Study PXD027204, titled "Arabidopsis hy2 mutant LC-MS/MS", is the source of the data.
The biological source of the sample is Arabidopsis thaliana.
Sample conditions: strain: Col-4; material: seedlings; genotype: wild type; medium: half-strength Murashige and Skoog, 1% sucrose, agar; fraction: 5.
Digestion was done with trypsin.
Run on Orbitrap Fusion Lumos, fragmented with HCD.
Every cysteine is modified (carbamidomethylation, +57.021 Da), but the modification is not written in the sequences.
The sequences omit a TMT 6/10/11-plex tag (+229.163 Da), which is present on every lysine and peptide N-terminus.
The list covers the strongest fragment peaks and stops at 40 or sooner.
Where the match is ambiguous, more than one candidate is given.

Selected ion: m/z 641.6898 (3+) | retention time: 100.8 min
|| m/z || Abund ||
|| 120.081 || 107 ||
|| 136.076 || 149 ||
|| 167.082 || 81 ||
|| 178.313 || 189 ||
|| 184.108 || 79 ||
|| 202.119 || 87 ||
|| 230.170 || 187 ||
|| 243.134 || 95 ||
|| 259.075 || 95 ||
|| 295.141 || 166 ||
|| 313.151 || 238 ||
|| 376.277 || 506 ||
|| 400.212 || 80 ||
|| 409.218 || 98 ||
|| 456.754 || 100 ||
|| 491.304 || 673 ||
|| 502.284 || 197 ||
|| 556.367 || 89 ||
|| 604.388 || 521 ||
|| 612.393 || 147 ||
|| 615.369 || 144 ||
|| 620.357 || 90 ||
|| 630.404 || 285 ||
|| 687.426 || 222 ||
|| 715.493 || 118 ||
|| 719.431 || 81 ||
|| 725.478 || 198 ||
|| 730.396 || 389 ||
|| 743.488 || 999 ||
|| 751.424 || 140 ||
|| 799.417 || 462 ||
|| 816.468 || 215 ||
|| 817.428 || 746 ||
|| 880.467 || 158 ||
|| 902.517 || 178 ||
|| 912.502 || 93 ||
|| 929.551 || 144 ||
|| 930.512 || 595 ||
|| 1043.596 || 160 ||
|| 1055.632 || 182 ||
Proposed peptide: GTNLDSILEM[Oxidation]LDK
Reliability: 99%
Runners-up: none close
Modified residues: oxidation on M10; Formula: C77[13C]8H145N17[15N]2O28S; Error: +2.0 ppm; Cleavages seen: 10 of 12; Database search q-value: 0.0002
Ion assignments:
y1+	376.28
y2+	491.30
y3+	604.39
y4+	751.42
y5+	880.47
b3+	502.28
b4+	615.37
b5+	730.40
b6+	817.43
b7+	930.51
b8+	1043.60
y4-CH4SO+	687.43
y5-CH4SO+	816.47
y6-CH4SO+	929.55
b6-H2O+	799.42
b7-H2O+	912.50
a7+	902.52
p-CH4SO+++	620.36
int. LE	243.13
whole tag	230.17